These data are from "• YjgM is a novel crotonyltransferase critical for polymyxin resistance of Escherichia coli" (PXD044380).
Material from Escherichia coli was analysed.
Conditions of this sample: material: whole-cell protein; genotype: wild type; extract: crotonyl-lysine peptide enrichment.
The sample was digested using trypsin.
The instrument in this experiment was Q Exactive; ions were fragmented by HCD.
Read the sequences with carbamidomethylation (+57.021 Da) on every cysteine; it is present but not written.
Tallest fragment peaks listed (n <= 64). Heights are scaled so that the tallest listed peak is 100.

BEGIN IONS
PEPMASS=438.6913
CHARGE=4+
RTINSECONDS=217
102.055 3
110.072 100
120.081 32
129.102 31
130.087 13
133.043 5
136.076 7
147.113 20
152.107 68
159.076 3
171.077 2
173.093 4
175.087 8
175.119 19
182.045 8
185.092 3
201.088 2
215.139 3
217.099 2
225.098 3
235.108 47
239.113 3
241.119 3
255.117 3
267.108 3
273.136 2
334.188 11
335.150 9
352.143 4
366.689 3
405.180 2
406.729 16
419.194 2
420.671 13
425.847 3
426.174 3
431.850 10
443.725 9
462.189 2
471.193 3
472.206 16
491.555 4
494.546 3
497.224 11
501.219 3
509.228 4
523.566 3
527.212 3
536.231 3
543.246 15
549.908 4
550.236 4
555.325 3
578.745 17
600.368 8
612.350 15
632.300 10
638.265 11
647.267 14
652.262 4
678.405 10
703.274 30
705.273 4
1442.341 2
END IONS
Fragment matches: y1 = 175.119, y2 = 335.150, y3 = 472.206, y4 = 543.246, y5 = 703.274, y5²⁺ = 352.143, y6²⁺ = 420.671, y7²⁺ = 471.193, y9²⁺ = 578.745, y10²⁺ = 647.267, y10³⁺ = 431.850, y11³⁺ = 497.224, y7-H2O²⁺ = 462.189, y10-H2O²⁺ = 638.265, a2 = 235.108, int. HS = 225.098, int. TH = 239.113, int. K[Crotonyl]H = 334.188, imm H = 110.072, imm F = 120.081, imm C(cam) = 133.043
Best hit: DFK[Crotonyl]HSQTHCAHCR
Chance of being right: 99%
Modifications: crotonylation on K3 | Formula: C72H106N26O22S2 | Theoretical neutral mass: 1750.7416 Da | Precursor error: -3.2 ppm | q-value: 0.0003 | Taxon: Escherichia coli